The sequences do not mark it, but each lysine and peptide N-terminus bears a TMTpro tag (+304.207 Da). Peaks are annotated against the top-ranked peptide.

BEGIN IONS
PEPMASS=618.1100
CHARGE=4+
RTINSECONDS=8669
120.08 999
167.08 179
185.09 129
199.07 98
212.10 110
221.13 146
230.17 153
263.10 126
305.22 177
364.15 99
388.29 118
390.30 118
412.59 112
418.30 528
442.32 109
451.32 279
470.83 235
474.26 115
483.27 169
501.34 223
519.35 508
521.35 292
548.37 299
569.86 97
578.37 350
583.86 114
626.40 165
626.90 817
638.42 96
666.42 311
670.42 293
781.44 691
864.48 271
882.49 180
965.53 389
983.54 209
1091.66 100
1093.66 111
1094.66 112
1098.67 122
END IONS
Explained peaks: 451.32 is y1 +K; 442.32 is y2++ +K; 470.83 is y3++ +G; 521.35 is y4++ +T; 578.37 is y5++ +N; 626.90 is y6++ +P; 670.42 is y7++ +S; 418.30 is b1 +L; 519.35 is b2 +T; 666.42 is b3 +F; 781.44 is b4 +D; 882.49 is b5 +T; 983.54 is b6 +T; 569.86 is y5-NH3++; 501.34 is b2-H2O; 864.48 is b5-H2O; 965.53 is b6-H2O; 390.30 is a1; 638.42 is a3; 167.08 is internal SP-H2O; 185.09 is internal SP; 212.10 is internal PN; 263.10 is internal FD; 364.15 is internal TFD; 120.08 is imm F; 305.22 is intact tag
Candidate: LTFDTTFSPNTGKK 99%
Modified residues: only the fixed ones; Elemental formula: C94[13C]21H184N20[15N]6O32; Theoretical neutral mass: 2468.4097 Da; Intensity explained: 80%; Backbone bonds with an ion: 13 of 13; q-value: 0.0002; Species: Mus musculus; Measured neutral mass: 2468.411 Da; Residues the ladder does not order: none

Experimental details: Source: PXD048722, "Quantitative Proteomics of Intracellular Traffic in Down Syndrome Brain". This sample is of Mus musculus origin. The study asks whether chronic fluoxetine treatment in young adulthood changes the synaptic proteome of the cerebral cortex in the Ts65Dn Down syndrome mouse model compared with euploid littermates. Male trisomic and euploid mice received fluoxetine or water from 28 to 88 days of age (4 per group), and synaptic fractions were compared by multiplexed quantitative proteomics. Experimental condition: strain: Ts65Dn x B6C3F1 offspring; material: cerebral cortex synaptic fraction; extract: Triton-insoluble synaptic fraction. Digestion was done with trypsin. Mass spectrometer: Orbitrap Fusion.